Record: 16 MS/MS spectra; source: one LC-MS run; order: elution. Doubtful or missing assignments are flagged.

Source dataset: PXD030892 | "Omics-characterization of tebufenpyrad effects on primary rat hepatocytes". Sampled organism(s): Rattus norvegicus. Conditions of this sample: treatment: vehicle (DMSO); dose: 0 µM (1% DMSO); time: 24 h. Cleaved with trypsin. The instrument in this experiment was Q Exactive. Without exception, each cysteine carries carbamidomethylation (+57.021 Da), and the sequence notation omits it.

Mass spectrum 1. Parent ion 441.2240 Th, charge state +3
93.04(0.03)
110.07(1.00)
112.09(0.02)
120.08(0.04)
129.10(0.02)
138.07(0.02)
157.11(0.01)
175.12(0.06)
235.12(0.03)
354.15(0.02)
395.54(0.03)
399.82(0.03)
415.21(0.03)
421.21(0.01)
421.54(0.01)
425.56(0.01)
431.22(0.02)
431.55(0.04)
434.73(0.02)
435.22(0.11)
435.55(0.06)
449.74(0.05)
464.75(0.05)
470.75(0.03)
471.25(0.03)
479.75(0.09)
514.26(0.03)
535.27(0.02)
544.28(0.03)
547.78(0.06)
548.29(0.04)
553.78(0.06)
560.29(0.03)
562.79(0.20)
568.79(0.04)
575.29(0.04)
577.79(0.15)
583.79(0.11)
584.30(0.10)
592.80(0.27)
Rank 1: no confident match

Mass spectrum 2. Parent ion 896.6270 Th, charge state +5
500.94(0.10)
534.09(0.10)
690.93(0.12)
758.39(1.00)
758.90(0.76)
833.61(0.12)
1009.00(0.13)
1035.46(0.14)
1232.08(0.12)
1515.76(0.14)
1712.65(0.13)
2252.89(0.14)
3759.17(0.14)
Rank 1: IQKLESDISAQTEYCHTPCTVNCNIPVVSGKECEEIIR at M+1
Probability: 50%
Labelled peaks: 758.39 y13++; 1009.00 y17++; 1515.76 y13

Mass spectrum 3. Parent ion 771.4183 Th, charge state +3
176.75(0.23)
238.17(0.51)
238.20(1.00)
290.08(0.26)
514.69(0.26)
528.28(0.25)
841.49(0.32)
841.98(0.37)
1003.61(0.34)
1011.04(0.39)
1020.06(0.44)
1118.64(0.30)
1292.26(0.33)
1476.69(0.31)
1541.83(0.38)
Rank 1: LCENIANHLKDAQLFIQRK at M+1
Probability: 45%
Not ruled out: LCENIAN[Deamidated]HLKDAQLFIQRK (prob. 10%)
A deamidated peptide is hard to tell from a heavier isotope of the unmodified one.
Labelled peaks, taking the likeliest candidate: 841.49 y14++; 1003.61 y8; 1011.04 y17-NH3++; 1118.64 y9

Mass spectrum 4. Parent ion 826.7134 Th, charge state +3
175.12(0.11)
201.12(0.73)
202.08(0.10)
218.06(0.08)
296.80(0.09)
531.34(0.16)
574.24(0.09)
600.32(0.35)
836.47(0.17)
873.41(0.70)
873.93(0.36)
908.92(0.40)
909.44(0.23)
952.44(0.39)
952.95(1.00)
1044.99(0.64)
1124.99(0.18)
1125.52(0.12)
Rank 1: DLCGQSATQAMDQYTFELSRR at M+1
Probability: 90%
Molecular formula: C102H161N31O37S2
Matched intensity: 82%
Species: Rattus norvegicus
Residues whose order the peaks leave open: D1-L2, G4-Q5, T8-D12, Q13-E17, L18-R20
Labelled peaks: 175.12 y1; 201.12 a2; 218.06 CG internal; 531.34 y4; 574.24 b5; 600.32 y9++; 873.41 y14++; 908.92 y15++; 952.44 y16++; 952.95 y16++ 13C; 1044.99 y18++; 1124.99 y19++

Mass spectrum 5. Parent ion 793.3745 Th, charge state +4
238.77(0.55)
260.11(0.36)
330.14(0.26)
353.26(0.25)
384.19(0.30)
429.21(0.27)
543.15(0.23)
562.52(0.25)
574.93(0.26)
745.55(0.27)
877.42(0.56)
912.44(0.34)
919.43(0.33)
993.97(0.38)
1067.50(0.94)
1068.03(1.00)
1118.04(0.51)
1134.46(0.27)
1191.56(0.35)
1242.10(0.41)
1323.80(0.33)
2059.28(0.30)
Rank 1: AGSNVMQTFTFYASEDKLEN[Deamidated]RGNYVAEK
Probability: 40%
Not ruled out: AGSNVMQTFTFYASEDKLENRGN[Deamidated]YVAEK (prob. 35%)
Same sequence; the site is what is uncertain.
Labelled peaks, taking the likeliest candidate: 330.14 b4; 429.21 b5; 912.44 y16++; 993.97 y17++; 1067.50 y18++; 1118.04 y19++; 1191.56 y20++; 1242.10 y21++

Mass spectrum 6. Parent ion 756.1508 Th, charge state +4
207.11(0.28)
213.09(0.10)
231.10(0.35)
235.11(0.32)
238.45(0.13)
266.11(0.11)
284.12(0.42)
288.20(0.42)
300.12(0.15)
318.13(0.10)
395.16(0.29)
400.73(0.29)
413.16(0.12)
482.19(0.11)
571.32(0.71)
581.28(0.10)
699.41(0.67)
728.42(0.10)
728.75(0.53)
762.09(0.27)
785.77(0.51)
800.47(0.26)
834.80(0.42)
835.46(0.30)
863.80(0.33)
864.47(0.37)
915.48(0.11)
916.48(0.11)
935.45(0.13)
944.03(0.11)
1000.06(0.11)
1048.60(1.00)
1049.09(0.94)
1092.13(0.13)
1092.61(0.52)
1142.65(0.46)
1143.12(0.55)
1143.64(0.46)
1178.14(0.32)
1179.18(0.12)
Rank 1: EATESFATSPLSYRPVAIALDTKGPEIR at M+2
Probability: 90%
Molecular formula: C134H215N35O44
Matched intensity: 67%
Species: Rattus norvegicus
Residues whose order the peaks leave open: E1-E4, L11-L20, G24-E26, I27-R28
Labelled peaks: 207.11 SF-CO internal; 213.09 TE-H2O internal; 231.10 TE internal; 235.11 SF internal; 284.12 b3-H2O; 288.20 y2; 300.12 TES-H2O internal; 318.13 TES internal; 400.73 y7++; 413.16 b4-H2O; 571.32 y5; 699.41 y6; 728.42 y20+++; 728.75 y20+++ 13C; 762.09 y21+++; 785.77 y22+++; 800.47 y7; 834.80 y23+++; 863.80 y24+++; 915.48 y8; 916.48 y8 13C; 1000.06 y18++; 1048.60 y19++; 1092.13 y20++; 1142.65 y21++; 1178.14 y22++

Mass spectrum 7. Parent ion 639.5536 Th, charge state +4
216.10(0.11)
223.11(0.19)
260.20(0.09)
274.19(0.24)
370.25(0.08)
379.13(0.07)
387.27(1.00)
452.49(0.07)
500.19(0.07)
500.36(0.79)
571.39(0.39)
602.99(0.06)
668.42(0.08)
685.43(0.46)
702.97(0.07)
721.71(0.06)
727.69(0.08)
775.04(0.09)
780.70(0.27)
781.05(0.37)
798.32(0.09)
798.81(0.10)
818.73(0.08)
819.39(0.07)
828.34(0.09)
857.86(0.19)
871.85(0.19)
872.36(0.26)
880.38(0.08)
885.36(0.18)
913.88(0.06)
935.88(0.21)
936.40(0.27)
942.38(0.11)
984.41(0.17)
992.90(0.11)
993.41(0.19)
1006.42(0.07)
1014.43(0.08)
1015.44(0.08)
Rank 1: TNCELYEKLGEYGFQNAILVR with a calcium ion in place of two protons (+37.947 Da); the site is not settled
Probability: 40%
Labelled peaks: 216.10 b2; 274.19 y2; 370.25 y3-NH3; 387.27 y3; 500.36 y4; 571.39 y5; 668.42 y6-NH3; 685.43 y6; 780.70 y19+++; 798.32 b13++; 818.73 y20+++; 871.85 b14++; 935.88 b15++; 992.90 b16++; 993.41 b16++ 13C

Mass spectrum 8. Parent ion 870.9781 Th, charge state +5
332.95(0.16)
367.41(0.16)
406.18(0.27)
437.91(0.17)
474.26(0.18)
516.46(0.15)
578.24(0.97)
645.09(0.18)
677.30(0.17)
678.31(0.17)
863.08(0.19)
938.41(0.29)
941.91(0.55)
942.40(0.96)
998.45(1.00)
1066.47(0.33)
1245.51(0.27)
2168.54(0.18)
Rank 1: DHHDVSGTDSPFRETSNIYDGSAFCADMAVQNFVGDACR at M+2
Probability: 60%
Labelled peaks: 406.18 y3; 578.24 y5; 677.30 y6; 678.31 y6 13C; 938.41 y8; 941.91 b17++; 942.40 b17++ 13C; 998.45 b18++; 1066.47 y9

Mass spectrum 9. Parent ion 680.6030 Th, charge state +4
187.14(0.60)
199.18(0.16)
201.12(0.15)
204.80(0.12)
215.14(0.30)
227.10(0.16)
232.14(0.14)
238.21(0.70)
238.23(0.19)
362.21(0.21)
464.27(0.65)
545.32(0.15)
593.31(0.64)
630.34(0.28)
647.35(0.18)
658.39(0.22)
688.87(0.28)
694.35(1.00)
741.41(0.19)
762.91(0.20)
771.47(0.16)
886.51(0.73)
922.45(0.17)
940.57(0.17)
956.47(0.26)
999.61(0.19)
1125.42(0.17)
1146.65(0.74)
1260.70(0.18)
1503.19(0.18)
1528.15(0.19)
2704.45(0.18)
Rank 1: RTPFGAYGGLLKDFTATDLTEFAAR at M+1
Probability: 90%
Molecular formula: C124H188N32O37
Matched intensity: 33%
Species: Rattus norvegicus
Residues whose order the peaks leave open: R1-A6, Y7-D13, F14-T17, F22-R25
Labelled peaks: 464.27 y4; 593.31 y5; 630.34 b6; 688.87 b13++; 694.35 y6; 922.45 y8; 956.47 b18++

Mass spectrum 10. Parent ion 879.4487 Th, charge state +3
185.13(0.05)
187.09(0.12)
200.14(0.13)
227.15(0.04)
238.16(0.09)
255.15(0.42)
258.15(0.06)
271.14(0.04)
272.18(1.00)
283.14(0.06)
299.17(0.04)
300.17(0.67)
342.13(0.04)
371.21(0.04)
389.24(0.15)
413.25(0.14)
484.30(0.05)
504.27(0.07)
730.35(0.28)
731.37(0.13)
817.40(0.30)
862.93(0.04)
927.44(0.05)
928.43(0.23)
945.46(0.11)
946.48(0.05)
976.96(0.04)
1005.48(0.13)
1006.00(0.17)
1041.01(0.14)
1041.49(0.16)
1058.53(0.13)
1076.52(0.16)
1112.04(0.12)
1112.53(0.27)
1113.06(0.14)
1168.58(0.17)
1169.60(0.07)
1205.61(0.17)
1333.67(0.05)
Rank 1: WLLAAAGVEFDEKFIQSPEDLEK at M+1
Probability: 99%
Molecular formula: C122H183N27O38
Matched intensity: 76%
Species: Rattus norvegicus
Residues whose order the peaks leave open: W1-L2, F10-K13, P18-E19, L21-K23
Labelled peaks: 185.13 LA internal; 258.15 y2-H2O; 271.14 AAAG internal; 272.18 a2; 299.17 AAGV internal; 300.17 b2; 342.13 PED internal; 389.24 y3; 413.25 b3; 484.30 b4; 504.27 y4; 730.35 y6; 817.40 y7; 862.93 y14++; 927.44 y15++; 928.43 y8-NH3; 945.46 y8; 976.96 y16++; 1005.48 y17++; 1041.01 y18++; 1041.49 y9-NH3; 1058.53 y9; 1076.52 y19++; 1112.04 y20++; 1112.53 y20++ 13C; 1168.58 y21++; 1205.61 y10

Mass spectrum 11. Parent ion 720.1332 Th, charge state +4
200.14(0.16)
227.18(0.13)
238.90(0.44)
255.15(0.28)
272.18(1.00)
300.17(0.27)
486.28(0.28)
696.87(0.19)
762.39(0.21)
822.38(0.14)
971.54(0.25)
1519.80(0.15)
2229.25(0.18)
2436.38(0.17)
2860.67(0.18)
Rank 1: WLLAAAGVEFDEKFIQSPEDLEKLK at M+1
Probability: 60%
Labelled peaks: 227.18 LL internal; 272.18 a2; 300.17 b2; 486.28 y8++; 971.54 y8

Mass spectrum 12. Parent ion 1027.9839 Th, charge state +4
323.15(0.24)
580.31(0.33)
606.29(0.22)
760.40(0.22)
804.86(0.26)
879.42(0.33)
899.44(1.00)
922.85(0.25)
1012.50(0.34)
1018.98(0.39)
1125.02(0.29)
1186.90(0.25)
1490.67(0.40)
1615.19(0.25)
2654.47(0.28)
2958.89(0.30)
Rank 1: GHGALNDLTFTEEVDMKEMDAALKEQ[Deamidated]GYIFGDYIER at M+2
Probability: 55%
Labelled peaks: 323.15 b4; 580.31 y4; 879.42 b9; 899.44 y7; 1012.50 y8; 1125.02 y19++; 1490.67 y12

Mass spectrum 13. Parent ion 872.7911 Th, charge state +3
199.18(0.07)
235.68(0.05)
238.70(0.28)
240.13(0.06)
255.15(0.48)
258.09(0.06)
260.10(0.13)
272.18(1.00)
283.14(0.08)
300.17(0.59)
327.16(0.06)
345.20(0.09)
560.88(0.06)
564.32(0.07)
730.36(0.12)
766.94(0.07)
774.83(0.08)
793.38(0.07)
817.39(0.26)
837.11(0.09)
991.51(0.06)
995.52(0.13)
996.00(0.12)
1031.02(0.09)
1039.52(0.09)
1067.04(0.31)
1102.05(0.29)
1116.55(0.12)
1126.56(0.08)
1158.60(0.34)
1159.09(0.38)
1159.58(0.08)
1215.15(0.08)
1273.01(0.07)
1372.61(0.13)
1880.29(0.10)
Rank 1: WLLAAAGVEFEEKLIQSPEDLEK at M+1
Probability: 90%
Molecular formula: C120H187N27O38
Matched intensity: 47%
Residues whose order the peaks leave open: G7-Q16, P18-K23
Labelled peaks: 272.18 a2; 300.17 b2; 730.36 y6; 817.39 y7; 995.52 y17++; 1031.02 y18++; 1102.05 y20++; 1158.60 y21++; 1215.15 y22++

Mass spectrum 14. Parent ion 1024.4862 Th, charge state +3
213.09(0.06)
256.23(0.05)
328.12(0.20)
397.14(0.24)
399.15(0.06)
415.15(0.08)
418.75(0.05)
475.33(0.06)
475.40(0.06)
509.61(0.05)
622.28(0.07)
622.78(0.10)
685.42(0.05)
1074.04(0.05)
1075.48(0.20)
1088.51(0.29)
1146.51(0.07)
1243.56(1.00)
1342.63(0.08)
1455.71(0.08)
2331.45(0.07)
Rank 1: VTMGGQCVALAPDDSLLVPAGFSYMWER at M+1
Probability: 60%
Labelled peaks: 213.09 PD internal; 328.12 PDD internal; 399.15 APDD internal; 415.15 PDDS internal; 622.28 y10++; 622.78 y10++ 13C; 1146.51 y9; 1243.56 y10; 1342.63 y11; 1455.71 y12

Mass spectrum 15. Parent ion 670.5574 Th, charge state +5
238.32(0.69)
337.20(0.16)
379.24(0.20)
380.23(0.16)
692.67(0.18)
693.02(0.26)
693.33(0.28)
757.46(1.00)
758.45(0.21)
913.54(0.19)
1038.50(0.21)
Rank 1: HTDDPDRNKDQLLELIGDVIFGVPSVIVSR at M+1
Probability: 60%
Labelled peaks: 379.24 y7++; 692.67 b18+++; 757.46 y7; 913.54 y9; 1038.50 b18++

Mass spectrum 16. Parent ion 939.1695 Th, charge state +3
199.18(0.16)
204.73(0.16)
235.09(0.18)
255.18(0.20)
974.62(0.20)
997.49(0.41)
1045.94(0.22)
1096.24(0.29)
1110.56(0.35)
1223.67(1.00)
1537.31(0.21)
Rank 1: REPIGVCGQIIPWNFPLLMFIWK at M+1
Probability: 45%
Not ruled out: REPIGVCGQIIPWN[Deamidated]FPLLMFIWK (prob. 15%)
A deamidated peptide is hard to tell from a heavier isotope of the unmodified one.
Labelled peaks, taking the likeliest candidate: 997.49 b9; 1110.56 b10; 1223.67 b11